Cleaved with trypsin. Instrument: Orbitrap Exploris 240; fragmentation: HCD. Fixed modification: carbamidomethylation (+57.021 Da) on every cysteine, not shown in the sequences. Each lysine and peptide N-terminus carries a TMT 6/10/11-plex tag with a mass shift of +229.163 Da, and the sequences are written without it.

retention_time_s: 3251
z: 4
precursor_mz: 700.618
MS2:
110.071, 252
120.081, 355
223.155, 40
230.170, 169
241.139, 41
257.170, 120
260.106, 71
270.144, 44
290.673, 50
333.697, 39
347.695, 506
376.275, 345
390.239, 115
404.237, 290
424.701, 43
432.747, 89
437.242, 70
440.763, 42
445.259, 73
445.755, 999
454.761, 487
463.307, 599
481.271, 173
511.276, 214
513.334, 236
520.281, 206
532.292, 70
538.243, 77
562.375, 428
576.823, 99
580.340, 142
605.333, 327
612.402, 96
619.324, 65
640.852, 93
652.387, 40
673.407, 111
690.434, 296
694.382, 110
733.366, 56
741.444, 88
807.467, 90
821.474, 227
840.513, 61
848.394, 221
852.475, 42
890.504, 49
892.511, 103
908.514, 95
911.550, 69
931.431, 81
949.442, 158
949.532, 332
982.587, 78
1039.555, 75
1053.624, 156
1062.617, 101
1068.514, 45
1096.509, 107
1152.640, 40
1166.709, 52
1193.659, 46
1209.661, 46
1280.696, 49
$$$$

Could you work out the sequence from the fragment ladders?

The precursor, m/z 700.618 with charge state 4+, has neutral mass 2798.443 Da.

y series read C-terminus first; origin at water plus a proton (19.018):
y1 376.275: +357.257 = K(+229.16)
y2 513.334: +137.059 = H
y3 612.402: +99.068 = V
y4 741.444: +129.042 = E
y5 840.513: +99.069 = V
y6 911.550: +71.037 = A
y7 982.587: +71.037 = A
y8 1053.624: +71.037 = A
y9 1166.709: +113.085 = L/I
Delta (MH+ - last y): 1632.74 = an unread stretch

b series (read from the N-terminus; start 1.007, a proton):
b2 445.259: +444.252 = a gap consistent with N + T, or Q + S, after taking off the terminal +229.16
b3 532.292: +87.033 = S
b4 619.324: +87.032 = S
b5 733.366: +114.042 = N
b6 848.394: +115.028 = D
b7 949.442: +101.048 = T
b8 1096.509: +147.067 = F

Across the two ladders, b 1096.509 to the complement of y 1166.709: 537.24 = an unread stretch

From these steps alone: <444.252>SSNDTF<537.24>LAAAVEVHK. Each L may be isoleucine.

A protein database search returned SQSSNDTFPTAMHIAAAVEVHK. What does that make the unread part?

(tmt)-SQ weighs 444.254, for the gap of 444.252.
PTAMH weighs 537.237, for the gap of 537.24.
Its calculated mass is 2798.443 Da, and the precursor gives 2798.443.

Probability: 99%
Annotation: 376.275 y1; 513.334 y2; 257.170 y2^2; 612.402 y3; 741.444 y4; 840.513 y5; 911.550 y6; 982.587 y7; 1053.624 y8; 1166.709 y9; 652.387 y10^2; 852.475 y14^2; 445.259 b2; 532.292 b3; 619.324 b4; 733.366 b5; 848.394 b6; 949.442 b7; 1096.509 b8; 931.431 b7-H2O; 1068.514 a8; 270.144 int(PTA); 538.243 int(PTAMH); 110.071 H immonium; 120.081 F immonium; 230.170 intact tag
Another precursor seems to contribute: GGHVNLTMLGAMQVSK/3 at m/z 701.06, with 463.307 y2; 481.271 b3; 562.375 y3; 580.340 b4; 690.434 y4; 694.382 b5; 807.467 b6; 821.474 y5; 892.511 y6; 908.514 b7; 949.532 y7; 1039.555 b8; 1062.617 y8; 1152.640 b9; 1193.659 y9; 1209.661 b10; 1280.696 b11